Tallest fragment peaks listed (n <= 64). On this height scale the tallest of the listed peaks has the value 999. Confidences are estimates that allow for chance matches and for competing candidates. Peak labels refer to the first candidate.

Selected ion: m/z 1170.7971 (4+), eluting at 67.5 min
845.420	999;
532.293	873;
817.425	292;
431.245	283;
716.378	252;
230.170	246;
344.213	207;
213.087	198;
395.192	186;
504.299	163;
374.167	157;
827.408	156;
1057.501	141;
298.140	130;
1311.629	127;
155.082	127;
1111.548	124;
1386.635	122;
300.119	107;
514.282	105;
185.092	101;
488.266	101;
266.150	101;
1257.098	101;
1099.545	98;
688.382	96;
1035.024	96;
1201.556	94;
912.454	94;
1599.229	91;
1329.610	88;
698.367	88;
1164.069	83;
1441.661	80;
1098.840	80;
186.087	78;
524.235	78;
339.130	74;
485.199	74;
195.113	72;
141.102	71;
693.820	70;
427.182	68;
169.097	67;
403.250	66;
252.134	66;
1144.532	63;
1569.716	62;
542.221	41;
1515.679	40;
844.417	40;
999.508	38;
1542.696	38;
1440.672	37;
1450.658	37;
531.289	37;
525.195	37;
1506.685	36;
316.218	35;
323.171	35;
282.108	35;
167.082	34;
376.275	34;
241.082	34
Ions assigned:
- 141.102: PA-CO internal
- 155.082: GP internal
- 167.082: PS-H2O internal
- 169.097: PA internal
- 185.092: PS internal
- 186.087: GQ internal
- 195.113: PP internal
- 213.087: PD internal
- 230.170: tag ion
- 252.134: GPP internal
- 266.150: PPA internal
- 282.108: PDS-H2O internal
- 298.140: PAE internal
- 300.119: PDS internal
- 316.218: a(1)+
- 323.171: GPPA internal
- 344.213: b(1)+
- 395.192: PPAE internal
- 403.250: a(2)+
- 427.182: PAEE internal
- 431.245: b(2)+
- 485.199: PDSGQ internal
- 504.299: a(3)+
- 514.282: b(3)-H2O+
- 524.235: PPAEE internal
- 532.293: b(3)+
- 542.221: PDSGQG internal
- 688.382: a(5)+
- 698.367: b(5)-H2O+
- 716.378: b(5)+
- 817.425: a(6)+
- 827.408: b(6)-H2O+
- 845.420: b(6)+
- 912.454: y(8)+
- 999.508: y(16)++
- 1035.024: y(17)++
- 1057.501: b(8)+
- 1098.840: y(28)+++
- 1099.545: y(18)++
- 1111.548: y(10)+
- 1144.532: b(9)+
- 1164.069: y(19)++
- 1201.556: b(10)+
- 1257.098: y(21)++
- 1311.629: y(12)+
- 1329.610: b(11)+
- 1386.635: b(12)+
- 1440.672: y(13)+
- 1441.661: y(24)-H2O++
- 1450.658: y(24)++
- 1506.685: y(25)-NH3++
- 1569.716: y(14)+
- 1599.229: y(27)++
Possible peptides:
#1 [+229.1629]-NSTPSEPDSGQGPPAEEEEGEEEAAK[+229.1629]EEAEAQGVRDHESL (probable, 90%)
PTMs: a TMT 6/10/11-plex tag on the N-terminus and a TMT 6/10/11-plex tag on K26
Elemental formula: C186[13C]8H301N51[15N]2O81
Monoisotopic mass: 4679.1272 Da
Precursor error: +6.8 ppm
Share of listed intensity explained: 92%
Bonds covered: 22 of 39
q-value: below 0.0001
Source protein: Hepatoma-derived growth factor (Hdgf, P51859)
Location: 198-237
Organism: Mus musculus
Order taken from the database: P4-S5, P7-D8, P14-E16, G20-E21, A25-K26, A29-E30, A31-Q32, G33-L40

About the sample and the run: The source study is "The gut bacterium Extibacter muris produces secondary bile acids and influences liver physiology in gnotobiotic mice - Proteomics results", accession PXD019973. Species of origin: Mus musculus. Sample details: material: liver. Digestion protease: trypsin. Mass spectrometer: Q Exactive HF.